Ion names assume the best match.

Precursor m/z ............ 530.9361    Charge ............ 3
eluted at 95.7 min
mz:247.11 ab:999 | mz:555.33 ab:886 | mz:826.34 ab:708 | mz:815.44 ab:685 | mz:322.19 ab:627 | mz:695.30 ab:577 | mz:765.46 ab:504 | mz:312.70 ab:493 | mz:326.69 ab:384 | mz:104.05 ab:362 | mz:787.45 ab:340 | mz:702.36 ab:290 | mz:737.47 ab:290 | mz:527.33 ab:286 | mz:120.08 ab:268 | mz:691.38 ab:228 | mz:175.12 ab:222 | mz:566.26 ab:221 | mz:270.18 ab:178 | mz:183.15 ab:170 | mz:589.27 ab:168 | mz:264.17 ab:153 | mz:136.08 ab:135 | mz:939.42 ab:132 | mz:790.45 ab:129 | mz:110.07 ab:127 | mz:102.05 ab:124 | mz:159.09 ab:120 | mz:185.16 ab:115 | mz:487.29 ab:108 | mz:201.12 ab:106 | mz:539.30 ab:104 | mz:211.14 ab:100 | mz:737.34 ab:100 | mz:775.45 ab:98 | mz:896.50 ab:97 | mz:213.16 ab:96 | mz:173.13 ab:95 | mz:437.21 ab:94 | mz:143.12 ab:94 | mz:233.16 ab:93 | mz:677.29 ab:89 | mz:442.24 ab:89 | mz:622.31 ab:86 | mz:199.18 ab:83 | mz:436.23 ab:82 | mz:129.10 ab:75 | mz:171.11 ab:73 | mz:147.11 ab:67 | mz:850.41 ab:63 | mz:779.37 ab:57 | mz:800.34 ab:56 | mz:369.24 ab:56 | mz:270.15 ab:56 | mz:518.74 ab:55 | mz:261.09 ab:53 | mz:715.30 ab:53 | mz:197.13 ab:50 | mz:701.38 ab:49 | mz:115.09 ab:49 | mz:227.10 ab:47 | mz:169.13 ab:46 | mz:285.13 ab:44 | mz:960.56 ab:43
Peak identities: {"555.33": "b5", "826.34": "y6", "322.19": "y2", "695.30": "y5", "765.46": "b7", "326.69": "b6(2+)", "104.05": "imm M", "737.47": "a7", "527.33": "a5", "120.08": "imm F", "175.12": "y1", "566.26": "y4", "183.15": "int LP-CO", "939.42": "y7", "102.05": "imm E", "211.14": "int LP", "896.50": "b8", "437.21": "y3", "143.12": "int GL-CO", "677.29": "y5-H2O", "442.24": "b4", "171.11": "int GL", "518.74": "y8(2+)", "261.09": "int ME", "715.30": "int PLMEED"}
Interpretation: LRDGLPLMEEDFR
Conf.: 99%
Elemental formula: C69H111N19O22S | Backbone bonds with an ion: 9 of 12 | Order not fixed by the main ion series: L1-G4

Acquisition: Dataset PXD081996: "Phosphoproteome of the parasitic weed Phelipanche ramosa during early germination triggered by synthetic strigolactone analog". Recorded for this sample: organism: Phelipanche ramosa; material: seeds. The enzyme used for digestion was trypsin. Mass spectrometer Orbitrap Exploris 240, fragmentation HCD.